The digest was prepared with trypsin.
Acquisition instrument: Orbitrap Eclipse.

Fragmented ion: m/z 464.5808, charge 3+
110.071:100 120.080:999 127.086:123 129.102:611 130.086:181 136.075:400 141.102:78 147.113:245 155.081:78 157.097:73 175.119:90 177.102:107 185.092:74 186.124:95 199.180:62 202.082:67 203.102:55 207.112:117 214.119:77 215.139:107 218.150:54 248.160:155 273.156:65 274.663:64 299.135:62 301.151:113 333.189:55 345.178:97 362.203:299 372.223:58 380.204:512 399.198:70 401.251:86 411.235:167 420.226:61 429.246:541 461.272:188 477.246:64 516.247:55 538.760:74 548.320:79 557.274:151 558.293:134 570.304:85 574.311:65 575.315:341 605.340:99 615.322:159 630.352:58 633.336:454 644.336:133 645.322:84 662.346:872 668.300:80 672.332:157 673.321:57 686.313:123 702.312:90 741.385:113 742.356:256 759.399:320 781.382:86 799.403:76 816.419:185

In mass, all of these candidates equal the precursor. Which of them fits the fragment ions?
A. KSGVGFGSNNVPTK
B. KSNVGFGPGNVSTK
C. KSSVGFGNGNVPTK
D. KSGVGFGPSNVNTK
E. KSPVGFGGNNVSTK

KSGVGFGPSNVNTK, listed as D. Count the b and y ions that match: 9 for A, 6 for B, 2 for C, 13 for D and 4 for E.

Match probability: 0.99
Fragment assignments:
m/z 120.080: Imm-F
m/z 662.346: y6
m/z 129.102: y1-H2O
m/z 429.246: b5
m/z 380.204: y7^2
m/z 633.336: b7
m/z 575.315: y5
m/z 759.399: y7
m/z 362.203: y3
m/z 147.113: y1
m/z 461.272: y4
m/z 816.419: y8
m/z 130.086: y1-NH3
m/z 411.235: b5-H2O
m/z 615.322: b7-H2O
m/z 248.160: y2
m/z 644.336: y6-H2O
m/z 127.086: internal GP-CO
m/z 741.385: y7-H2O
m/z 301.151: internal SNV
m/z 605.340: a7
m/z 345.178: y3-NH3
m/z 186.124: internal NV-CO
m/z 401.251: a5
m/z 645.322: y6-NH3
m/z 155.081: internal GP
m/z 214.119: internal NV
m/z 799.403: b9-H2O
m/z 185.092: internal PS
m/z 157.097: internal GV
m/z 202.082: internal SN
m/z 273.156: b3
m/z 299.135: internal PSN
m/z 372.223: b4